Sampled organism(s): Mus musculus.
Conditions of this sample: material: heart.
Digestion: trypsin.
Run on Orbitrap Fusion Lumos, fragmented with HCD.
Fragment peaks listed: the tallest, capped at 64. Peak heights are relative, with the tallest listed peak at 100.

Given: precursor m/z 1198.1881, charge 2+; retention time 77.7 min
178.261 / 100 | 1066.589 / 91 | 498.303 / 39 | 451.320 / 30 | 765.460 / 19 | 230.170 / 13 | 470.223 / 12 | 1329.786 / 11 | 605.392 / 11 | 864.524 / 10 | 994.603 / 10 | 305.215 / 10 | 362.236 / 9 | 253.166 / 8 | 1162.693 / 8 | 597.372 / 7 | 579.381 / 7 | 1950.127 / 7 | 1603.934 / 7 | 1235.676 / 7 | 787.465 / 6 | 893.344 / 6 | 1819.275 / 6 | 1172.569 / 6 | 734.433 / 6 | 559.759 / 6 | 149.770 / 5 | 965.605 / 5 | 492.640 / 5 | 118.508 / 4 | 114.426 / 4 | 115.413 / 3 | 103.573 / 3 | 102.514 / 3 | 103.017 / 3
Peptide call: LRLDVPISGDPAPTVVWQK[TMTpro] - 0.90
PTMs: a TMTpro tag on K19; Error: +0.9 ppm; Backbone bonds with an ion: 7 of 18; Measured neutral mass: 2394.362 Da
Explained peaks:
178.261 / 100 [?] | 1066.589 / 91 [b10] | 498.303 / 39 [b4] | 451.320 / 30 [y1] | 765.460 / 19 [y3] | 230.170 / 13 [?] | 470.223 / 12 [int. PISGD] | 1329.786 / 11 [y9] | 605.392 / 11 [?] | 864.524 / 10 [y4] | 994.603 / 10 [?] | 305.215 / 10 [intact tag] | 362.236 / 9 [?] | 253.166 / 8 [b2-NH3] | 1162.693 / 8 [?] | 597.372 / 7 [b5] | 579.381 / 7 [y2] | 1950.127 / 7 [?] | 1603.934 / 7 [?] | 1235.676 / 7 [?] | 787.465 / 6 [?] | 893.344 / 6 [?] | 1819.275 / 6 [?] | 1172.569 / 6 [?] | 734.433 / 6 [?] | 559.759 / 6 [?] | 149.770 / 5 [?] | 965.605 / 5 [?] | 492.640 / 5 [?] | 118.508 / 4 [?] | 114.426 / 4 [?] | 115.413 / 3 [?] | 103.573 / 3 [?] | 102.514 / 3 [?] | 103.017 / 3 [?]